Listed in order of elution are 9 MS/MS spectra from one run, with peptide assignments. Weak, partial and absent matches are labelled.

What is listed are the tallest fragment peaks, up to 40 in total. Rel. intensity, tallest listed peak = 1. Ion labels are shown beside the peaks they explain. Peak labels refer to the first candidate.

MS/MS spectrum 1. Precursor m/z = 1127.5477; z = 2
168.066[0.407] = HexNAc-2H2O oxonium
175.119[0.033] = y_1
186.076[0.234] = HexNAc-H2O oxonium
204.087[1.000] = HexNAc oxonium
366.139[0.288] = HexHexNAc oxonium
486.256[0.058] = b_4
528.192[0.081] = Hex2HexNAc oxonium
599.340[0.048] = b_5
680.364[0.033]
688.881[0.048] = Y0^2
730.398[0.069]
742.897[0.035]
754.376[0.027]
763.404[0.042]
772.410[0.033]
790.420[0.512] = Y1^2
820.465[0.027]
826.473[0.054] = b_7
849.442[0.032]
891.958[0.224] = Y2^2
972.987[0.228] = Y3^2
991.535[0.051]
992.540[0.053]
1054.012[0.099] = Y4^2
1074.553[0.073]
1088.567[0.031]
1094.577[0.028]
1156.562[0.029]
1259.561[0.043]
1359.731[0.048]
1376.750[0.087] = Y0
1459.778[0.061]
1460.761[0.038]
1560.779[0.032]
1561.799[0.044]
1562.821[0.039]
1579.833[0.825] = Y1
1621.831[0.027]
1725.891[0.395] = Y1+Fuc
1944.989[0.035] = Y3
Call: KIEDIQVYVN[+876.3223]R with an M+1 precursor (confidence 90%)
Formula: C95H157N19O43; Intensity explained: 84%; Cleavages seen: 4 of 10; Neutral mass: 2253.081 Da (M+1 peak); Order taken from the database: K1-D4, Q6-V7, Y8-N10

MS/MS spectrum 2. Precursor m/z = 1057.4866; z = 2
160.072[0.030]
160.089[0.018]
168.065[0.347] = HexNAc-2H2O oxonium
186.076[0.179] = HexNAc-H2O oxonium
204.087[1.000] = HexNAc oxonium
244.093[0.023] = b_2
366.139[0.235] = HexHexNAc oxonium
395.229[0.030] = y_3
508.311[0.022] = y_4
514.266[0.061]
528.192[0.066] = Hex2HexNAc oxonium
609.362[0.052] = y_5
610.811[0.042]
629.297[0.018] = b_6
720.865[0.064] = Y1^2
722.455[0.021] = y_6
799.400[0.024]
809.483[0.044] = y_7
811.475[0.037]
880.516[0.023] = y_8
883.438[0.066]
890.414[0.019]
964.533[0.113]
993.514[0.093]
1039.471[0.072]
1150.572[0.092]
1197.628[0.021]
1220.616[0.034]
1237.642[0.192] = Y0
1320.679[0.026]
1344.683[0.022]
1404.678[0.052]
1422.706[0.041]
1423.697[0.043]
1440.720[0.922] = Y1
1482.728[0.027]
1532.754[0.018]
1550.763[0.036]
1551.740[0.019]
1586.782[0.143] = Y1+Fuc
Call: NEN[+876.3223]ASLTITFK (confidence 90%)
Formula: C88H144N16O43; Precursor error: +0.6 ppm; Intensity explained: 77%; Cleavages seen: 7 of 10; Neutral mass: 2112.959 Da; Order taken from the database: N1-E2, T9-K11

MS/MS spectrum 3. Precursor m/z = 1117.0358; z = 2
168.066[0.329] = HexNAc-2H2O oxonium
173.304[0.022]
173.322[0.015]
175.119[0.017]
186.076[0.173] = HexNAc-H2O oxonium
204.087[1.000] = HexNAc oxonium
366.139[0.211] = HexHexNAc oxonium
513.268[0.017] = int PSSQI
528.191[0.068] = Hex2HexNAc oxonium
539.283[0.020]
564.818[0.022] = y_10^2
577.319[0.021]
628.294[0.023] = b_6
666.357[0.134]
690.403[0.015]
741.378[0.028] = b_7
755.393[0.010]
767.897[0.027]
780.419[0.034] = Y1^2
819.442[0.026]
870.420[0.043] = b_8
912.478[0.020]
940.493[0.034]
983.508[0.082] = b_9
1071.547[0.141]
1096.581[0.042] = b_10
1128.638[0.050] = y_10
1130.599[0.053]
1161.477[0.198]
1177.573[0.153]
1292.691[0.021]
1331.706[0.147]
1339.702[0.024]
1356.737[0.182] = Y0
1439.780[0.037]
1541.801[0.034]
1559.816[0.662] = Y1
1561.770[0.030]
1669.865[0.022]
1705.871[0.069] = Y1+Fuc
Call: IDPSSQIEIIN[+876.3223]K (confidence 90%)
Formula: C93H157N17O45; Precursor error: +2.3 ppm; Intensity explained: 71%; Cleavages seen: 6 of 11; Neutral mass: 2232.057 Da; Order taken from the database: I1-D2, P3-Q6, N11-K12

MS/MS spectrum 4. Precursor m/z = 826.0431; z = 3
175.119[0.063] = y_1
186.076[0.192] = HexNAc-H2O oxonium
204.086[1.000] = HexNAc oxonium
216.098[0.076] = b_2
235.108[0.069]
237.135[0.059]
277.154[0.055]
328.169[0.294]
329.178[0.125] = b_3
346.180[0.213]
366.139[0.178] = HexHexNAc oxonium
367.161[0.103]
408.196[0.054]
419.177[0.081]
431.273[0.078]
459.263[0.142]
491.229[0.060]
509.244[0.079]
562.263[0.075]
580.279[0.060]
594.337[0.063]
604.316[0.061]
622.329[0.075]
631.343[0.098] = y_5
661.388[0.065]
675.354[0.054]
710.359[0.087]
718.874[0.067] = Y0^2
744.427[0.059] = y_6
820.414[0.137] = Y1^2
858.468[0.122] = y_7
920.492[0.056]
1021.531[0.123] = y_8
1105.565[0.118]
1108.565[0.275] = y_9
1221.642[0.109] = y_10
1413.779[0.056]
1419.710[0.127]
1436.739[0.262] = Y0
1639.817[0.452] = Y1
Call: TN[+1038.3751]ISYNLDEVIR with an M+1 precursor (confidence 90%)
Formula: C102H167N19O51; Intensity explained: 60%; Cleavages seen: 7 of 11; Neutral mass: 2475.107 Da (M+1 peak); Order taken from the database: T1-N2, D8-I11

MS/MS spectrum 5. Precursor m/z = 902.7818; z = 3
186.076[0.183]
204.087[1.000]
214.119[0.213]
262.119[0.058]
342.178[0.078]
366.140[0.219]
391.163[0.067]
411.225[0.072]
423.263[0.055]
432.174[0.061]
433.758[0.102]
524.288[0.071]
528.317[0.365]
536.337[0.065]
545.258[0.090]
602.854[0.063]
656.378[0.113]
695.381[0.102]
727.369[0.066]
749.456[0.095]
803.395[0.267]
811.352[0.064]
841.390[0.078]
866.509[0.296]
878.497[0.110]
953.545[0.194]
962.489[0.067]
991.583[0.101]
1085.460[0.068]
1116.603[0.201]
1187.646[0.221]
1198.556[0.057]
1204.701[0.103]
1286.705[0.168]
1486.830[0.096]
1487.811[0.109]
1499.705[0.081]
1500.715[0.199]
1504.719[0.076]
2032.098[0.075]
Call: unassigned
Neutral mass: 2705.324 Da

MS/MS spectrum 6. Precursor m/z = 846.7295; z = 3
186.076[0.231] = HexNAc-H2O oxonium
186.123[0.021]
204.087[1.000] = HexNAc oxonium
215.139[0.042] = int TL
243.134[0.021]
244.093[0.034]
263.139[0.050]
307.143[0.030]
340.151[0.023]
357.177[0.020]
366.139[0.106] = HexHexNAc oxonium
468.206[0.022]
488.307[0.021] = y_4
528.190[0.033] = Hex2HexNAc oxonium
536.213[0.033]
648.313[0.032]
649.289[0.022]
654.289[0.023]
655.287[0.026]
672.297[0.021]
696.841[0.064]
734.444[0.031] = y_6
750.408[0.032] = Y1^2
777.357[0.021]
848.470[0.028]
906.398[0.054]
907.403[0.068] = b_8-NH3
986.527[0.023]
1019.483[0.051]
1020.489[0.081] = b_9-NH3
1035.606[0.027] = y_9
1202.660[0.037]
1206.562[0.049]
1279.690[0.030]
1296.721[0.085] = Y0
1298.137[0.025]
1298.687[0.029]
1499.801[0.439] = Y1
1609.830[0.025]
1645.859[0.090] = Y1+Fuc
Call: FN[+1241.4545]STLFVDIIK (confidence 90%)
Formula: C110H176N16O51; Precursor error: -0.1 ppm; Intensity explained: 74%; Cleavages seen: 3 of 10; Neutral mass: 2537.167 Da; Order taken from the database: F1-N2, S3-L5, F6-V7, D8-K11

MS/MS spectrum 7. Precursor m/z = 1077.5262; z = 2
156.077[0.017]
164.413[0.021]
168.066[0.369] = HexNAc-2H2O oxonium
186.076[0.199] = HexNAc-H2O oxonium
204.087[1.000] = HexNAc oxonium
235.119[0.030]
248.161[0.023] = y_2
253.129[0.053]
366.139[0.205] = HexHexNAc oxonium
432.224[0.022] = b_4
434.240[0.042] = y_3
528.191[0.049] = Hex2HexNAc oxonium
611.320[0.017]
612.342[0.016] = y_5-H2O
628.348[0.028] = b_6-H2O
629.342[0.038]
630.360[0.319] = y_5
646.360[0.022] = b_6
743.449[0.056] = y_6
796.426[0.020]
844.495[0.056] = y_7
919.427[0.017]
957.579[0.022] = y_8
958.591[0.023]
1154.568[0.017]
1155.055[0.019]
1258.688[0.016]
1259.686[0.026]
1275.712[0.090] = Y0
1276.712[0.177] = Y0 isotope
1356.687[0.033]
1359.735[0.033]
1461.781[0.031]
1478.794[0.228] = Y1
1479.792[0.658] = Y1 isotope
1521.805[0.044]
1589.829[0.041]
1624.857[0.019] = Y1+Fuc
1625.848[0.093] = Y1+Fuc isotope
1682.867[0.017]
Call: GFN[+876.3223]LTLPVWTK with an M+2 precursor (confidence 90%)
Formula: C96H150N16O39; Intensity explained: 88%; Cleavages seen: 6 of 10; Neutral mass: 2153.038 Da (M+2 peak); Order taken from the database: G1-N3, P7-V8, T10-K11

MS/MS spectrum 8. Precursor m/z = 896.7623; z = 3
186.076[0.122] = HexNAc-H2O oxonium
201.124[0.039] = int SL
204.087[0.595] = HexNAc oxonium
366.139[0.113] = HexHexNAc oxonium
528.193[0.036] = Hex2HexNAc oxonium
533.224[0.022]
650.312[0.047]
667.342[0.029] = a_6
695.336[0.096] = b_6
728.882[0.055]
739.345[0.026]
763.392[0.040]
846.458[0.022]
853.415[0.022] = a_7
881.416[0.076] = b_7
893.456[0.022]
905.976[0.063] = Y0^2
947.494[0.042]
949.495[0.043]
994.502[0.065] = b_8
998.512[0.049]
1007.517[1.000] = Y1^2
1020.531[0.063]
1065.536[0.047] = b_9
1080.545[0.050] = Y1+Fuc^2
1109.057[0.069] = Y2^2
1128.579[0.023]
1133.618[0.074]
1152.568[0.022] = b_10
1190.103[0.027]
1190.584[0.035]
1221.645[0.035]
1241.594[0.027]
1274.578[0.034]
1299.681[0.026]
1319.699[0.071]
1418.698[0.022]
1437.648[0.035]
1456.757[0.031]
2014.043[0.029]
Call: LEDSLHWLASVISAN[+876.3223]R with an M+1 precursor (confidence 90%)
Formula: C114H183N25O49; Intensity explained: 73%; Cleavages seen: 5 of 15; Neutral mass: 2687.265 Da (M+1 peak); Order taken from the database: L1-H6, V11-R16

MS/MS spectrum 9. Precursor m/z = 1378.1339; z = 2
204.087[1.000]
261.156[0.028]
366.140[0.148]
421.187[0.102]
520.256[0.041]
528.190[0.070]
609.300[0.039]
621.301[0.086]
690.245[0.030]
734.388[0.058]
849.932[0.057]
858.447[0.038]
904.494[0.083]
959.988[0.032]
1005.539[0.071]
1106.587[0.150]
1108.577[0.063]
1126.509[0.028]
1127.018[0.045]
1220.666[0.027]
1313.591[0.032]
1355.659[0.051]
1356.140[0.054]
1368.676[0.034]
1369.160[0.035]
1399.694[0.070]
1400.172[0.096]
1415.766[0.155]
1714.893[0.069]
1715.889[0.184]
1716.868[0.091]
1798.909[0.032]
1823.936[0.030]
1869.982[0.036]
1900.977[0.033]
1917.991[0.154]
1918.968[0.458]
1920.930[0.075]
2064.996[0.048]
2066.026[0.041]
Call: no confident match
Neutral mass: 2754.253 Da

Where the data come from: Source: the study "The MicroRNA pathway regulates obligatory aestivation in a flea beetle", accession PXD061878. This one is from Psylliodes chrysocephalus. The proteins underwent trypsin digestion. Instrument: Q Exactive, HCD.